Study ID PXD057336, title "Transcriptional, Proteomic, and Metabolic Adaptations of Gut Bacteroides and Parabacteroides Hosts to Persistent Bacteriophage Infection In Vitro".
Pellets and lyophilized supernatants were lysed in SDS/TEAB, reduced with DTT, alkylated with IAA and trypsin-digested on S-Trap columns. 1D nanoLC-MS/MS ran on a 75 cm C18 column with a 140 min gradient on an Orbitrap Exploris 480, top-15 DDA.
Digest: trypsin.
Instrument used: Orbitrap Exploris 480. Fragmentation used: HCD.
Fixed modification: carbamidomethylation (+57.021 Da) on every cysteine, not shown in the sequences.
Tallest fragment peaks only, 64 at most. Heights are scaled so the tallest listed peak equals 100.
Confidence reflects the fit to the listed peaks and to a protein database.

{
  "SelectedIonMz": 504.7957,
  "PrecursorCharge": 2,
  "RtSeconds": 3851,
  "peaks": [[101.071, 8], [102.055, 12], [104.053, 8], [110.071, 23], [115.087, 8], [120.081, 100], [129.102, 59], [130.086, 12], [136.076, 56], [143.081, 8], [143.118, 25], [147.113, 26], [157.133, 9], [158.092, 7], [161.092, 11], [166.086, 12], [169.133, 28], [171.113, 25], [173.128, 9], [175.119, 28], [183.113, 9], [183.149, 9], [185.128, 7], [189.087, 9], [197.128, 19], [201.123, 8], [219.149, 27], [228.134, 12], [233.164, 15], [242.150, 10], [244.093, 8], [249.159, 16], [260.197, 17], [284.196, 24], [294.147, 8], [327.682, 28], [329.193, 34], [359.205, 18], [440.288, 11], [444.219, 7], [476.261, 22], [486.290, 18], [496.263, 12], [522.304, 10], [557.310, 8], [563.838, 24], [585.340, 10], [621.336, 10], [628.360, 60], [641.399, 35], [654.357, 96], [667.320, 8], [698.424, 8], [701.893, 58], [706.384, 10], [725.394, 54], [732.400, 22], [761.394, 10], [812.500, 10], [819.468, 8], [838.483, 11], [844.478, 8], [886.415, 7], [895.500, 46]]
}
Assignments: 175.119 y1, 329.193 y3, 444.219 y4, 557.310 y5, 654.357 y6, 327.682 y6++, 725.394 y7, 838.483 y8, 895.500 y9, 171.113 b2, 284.196 b3, 158.092 y1-NH3, 143.118 a2, 242.150 internal GIA
Proposed sequence: IGIAPLDGPR [99%]
Modified residues: none; Formula: C45H77N13O13; Precursor error: +0.5 ppm; Share of listed intensity explained: 30%; Bond coverage: 8 of 9; Precursor neutral mass: 1007.577 Da; Residues the ladder does not order: G8-P9